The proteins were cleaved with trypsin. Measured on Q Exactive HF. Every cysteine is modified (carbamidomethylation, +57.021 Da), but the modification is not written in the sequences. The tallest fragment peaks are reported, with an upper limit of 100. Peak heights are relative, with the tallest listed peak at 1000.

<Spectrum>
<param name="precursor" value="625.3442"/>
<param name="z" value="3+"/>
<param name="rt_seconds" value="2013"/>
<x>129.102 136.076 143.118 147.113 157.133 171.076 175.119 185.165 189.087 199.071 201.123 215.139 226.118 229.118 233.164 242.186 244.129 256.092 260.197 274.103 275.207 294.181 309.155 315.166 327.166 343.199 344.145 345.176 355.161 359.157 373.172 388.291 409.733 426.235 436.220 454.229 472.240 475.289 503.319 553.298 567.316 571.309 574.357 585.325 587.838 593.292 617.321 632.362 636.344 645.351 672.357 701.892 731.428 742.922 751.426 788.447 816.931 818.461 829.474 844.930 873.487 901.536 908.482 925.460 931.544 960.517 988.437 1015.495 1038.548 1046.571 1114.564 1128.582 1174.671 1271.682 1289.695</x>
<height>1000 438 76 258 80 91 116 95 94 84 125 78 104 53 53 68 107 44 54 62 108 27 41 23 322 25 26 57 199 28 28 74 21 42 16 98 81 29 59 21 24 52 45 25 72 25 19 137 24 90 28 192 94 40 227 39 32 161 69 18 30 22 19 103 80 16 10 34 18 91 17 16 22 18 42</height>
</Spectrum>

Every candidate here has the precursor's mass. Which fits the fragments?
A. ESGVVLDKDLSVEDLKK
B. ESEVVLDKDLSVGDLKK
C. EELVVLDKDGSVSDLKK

Option A. A count of matched b and y ions gives 21 for A, 7 for B and 4 for C.

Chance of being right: 99%
Ion assignments: y1 (147.11), y2 (275.21), y3 (388.29), y4 (503.32), y5 (632.36), y6 (731.43), y7 (818.46), y7 2+ (409.73), y8 (931.54), y9 (1046.57), y10 (1174.67), y10 2+ (587.84), y11 (1289.70), y11 2+ (645.35), y12 2+ (701.89), y13 2+ (751.43), y15 2+ (829.47), b3 (274.10), b4 (373.17), b5 (472.24), b6 (585.33), y1-H2O (129.10), y11-H2O (1271.68), y11-H2O 2+ (636.34), b2-H2O (199.07), b3-H2O (256.09), b4-H2O (355.16), b5-H2O (454.23), b6-H2O (567.32), b9-H2O (925.46), b10-H2O (1038.55), a2 (189.09), a4 (345.18), int. LS (201.12), int. LD (229.12), int. LK (242.19), int. DK (244.13), int. SGVV (343.20), int. VED (344.15), int. DKD (359.16)